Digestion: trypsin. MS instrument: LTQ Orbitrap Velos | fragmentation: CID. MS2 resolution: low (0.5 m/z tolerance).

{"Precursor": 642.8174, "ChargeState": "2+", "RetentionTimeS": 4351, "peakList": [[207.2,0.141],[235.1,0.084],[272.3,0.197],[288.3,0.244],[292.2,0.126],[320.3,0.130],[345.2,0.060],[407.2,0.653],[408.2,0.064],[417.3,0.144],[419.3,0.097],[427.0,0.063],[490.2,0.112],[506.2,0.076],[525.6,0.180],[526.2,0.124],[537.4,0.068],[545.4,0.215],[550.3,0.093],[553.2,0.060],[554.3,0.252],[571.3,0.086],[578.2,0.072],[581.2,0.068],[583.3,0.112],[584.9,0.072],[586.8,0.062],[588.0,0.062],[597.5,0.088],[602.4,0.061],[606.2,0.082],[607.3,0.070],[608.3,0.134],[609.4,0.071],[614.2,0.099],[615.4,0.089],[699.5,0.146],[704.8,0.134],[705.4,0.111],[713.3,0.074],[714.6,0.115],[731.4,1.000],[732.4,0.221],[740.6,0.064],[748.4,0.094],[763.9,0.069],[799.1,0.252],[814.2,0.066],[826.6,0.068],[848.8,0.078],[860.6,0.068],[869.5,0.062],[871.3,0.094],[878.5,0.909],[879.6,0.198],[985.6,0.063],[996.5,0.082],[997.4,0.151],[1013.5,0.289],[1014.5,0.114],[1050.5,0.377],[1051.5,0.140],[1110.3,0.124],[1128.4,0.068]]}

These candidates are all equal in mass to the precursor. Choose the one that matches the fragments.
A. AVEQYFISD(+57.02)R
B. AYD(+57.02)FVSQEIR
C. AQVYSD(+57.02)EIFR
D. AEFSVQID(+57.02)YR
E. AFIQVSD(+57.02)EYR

B, that is, AYD(+57.02)FVSQEIR.

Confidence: 90%
Peak annotations: 731.4: y6 | 878.5: y7 | 407.2: b3 | 1050.5: y8 | 554.3: b4 | 288.3: y2 | 732.4: y6 M+1 | 545.4: y4 | 879.6: y7 M+1 | 997.4: b8 | 417.3: y3 | 207.2: a2 | 1051.5: y8 M+1 | 526.2: a4 | 235.1: b2 | 860.6: y7-H2O | 408.2: b3 M+1